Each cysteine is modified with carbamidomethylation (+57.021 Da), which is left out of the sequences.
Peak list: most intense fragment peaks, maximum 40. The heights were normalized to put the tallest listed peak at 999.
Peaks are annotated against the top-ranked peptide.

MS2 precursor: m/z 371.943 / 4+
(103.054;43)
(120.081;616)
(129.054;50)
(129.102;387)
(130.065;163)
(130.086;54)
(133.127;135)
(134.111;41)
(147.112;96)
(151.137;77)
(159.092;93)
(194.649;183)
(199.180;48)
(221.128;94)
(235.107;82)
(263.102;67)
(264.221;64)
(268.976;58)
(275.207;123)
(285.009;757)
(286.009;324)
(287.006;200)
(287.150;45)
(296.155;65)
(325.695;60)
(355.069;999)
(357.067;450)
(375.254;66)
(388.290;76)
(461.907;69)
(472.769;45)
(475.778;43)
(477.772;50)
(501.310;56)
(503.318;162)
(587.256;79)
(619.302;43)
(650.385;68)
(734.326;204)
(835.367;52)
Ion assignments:
147.112 → y1
275.207 → y2
388.290 → y3
194.649 → y3²⁺
503.318 → y4
650.385 → y5
325.695 → y5²⁺
461.907 → y10³⁺
835.367 → b6
129.102 → y1-H2O
130.086 → y1-NH3
221.128 → a2
587.256 → internal REWD
120.081 → immonium F
159.092 → immonium W
Sequences that fit:
1. TFREWDFDLKK | 99%
Modified residues: none; Elemental formula: C70H101N17O19; Intensity explained: 35%; Cleavages seen: 6 of 10; Stretches of unproven order: F2-D6

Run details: Sample from Homo sapiens. For digestion, trypsin was used. Fragment ions were generated by HCD.